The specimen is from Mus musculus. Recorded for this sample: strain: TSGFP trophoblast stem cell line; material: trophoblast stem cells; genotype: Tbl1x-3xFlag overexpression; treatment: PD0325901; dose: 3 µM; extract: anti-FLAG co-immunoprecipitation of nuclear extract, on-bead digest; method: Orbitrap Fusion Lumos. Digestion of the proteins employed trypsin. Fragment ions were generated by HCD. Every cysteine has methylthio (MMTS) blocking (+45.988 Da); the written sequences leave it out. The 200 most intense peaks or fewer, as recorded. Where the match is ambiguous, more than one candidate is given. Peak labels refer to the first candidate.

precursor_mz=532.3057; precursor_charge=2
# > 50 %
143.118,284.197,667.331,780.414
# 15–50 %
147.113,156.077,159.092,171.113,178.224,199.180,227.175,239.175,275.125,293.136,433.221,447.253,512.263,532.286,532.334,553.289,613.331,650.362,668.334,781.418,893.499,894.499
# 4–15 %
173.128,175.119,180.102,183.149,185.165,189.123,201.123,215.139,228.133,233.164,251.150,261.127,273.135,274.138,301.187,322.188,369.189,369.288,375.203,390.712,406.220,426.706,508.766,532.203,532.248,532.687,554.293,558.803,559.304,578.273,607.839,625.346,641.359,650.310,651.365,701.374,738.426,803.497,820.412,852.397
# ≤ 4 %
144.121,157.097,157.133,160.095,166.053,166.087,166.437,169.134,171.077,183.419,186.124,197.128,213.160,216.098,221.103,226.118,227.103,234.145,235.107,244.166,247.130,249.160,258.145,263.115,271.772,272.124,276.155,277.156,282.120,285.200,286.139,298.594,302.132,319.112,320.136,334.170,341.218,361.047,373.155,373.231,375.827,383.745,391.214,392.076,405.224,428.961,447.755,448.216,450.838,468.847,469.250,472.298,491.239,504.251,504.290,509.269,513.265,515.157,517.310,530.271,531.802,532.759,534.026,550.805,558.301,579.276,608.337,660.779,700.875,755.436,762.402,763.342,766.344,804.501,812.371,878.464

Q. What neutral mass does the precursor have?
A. The neutral mass is 1062.597 Da, from (m/z − 1.00728) × 2.

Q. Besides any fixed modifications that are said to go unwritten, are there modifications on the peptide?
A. No modifications to list.

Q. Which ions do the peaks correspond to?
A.
* 156.077 = y1
* 293.136 = y2
* 406.220 = y3
* 553.289 = y4
* 667.331 = y5
* 334.170 = y5 2+
* 780.414 = y6
* 390.712 = y6 2+
* 893.499 = y7
* 447.253 = y7 2+
* 171.113 = b2
* 284.197 = b3
* 275.125 = y2-H2O
* 650.310 = y5-NH3
* 641.359 = b6-NH3
* 143.118 = a2
* 199.180 = int(LL-CO)
* 227.175 = int(LL)
* 228.133 = int(IN)
* 251.150 = int(IH)
* 341.218 = int(LIN)
* 375.203 = int(INF)
* 512.263 = int(NFIH)
* 144.121 = a2 isotope
* 285.200 = b3 isotope
* 391.214 = y6 2+ isotope
* 447.755 = y7 2+ isotope
* 513.265 = int(NFIH) isotope
* 554.293 = y4 isotope
* 668.334 = y5 isotope
* 781.418 = y6 isotope
* 894.499 = y7 isotope

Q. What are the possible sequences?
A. GLLINFIHH - 99%

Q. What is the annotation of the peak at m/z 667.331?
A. m/z 667.331 is identified as y5, representing the last 5 residues (NFIHH), charge 1+.

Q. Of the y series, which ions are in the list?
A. y1, y2, y3, y4, y5, y6 and y7.

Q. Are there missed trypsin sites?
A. Missed cleavages: none.